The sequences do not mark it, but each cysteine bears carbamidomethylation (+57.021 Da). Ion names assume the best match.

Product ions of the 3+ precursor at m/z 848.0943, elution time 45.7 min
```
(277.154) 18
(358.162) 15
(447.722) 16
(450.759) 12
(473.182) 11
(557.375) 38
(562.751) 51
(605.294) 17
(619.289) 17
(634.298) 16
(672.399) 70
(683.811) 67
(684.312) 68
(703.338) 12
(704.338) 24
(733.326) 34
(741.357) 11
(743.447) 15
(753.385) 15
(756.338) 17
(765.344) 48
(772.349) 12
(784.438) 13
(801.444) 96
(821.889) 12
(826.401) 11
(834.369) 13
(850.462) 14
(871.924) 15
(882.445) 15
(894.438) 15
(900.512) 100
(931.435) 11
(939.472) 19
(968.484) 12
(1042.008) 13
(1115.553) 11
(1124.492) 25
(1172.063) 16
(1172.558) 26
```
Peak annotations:
557.38: y5
672.40: y6 +N[+0.9840]
801.44: y7 +E
900.51: y8 +V
450.76: y8^2+
894.44: b8
447.72: b8^2+
1124.49: b10 +DD
562.75: b10^2+
619.29: b11^2+ +I
683.81: b12^2+ +E
765.34: b13^2+ +Y
821.89: b14^2+ +L
756.34: b13-18^2+
277.15: int YL
358.16: int DIE
684.31: b12^2+ iso1
Sequences that fit:
1. STNHQNLVDDIEYLVEN[+0.9840]GIIVR, probability 90%
Chemical formula: C110H176N30O39 | Monoisotopic mass: 2541.2711 Da | Mass error: -3.9 ppm | Backbone bonds with an ion: 9 of 21 | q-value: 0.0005 | Order not shown by the fragments: S1-V8, G18-R22

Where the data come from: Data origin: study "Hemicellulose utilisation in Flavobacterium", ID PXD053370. The sample originates from Flavobacterium sp. F52. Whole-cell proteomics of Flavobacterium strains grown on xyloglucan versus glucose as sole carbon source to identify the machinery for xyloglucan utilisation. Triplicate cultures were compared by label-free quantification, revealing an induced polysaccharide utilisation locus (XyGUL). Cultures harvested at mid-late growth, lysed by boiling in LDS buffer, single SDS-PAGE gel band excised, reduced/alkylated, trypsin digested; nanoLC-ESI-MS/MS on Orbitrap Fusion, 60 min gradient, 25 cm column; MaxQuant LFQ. Conditions of this sample: strain: DSM2064 (UW101); material: whole cells; medium: minimal A medium with glucose. The protease here was trypsin. Spectra were acquired on Orbitrap Fusion.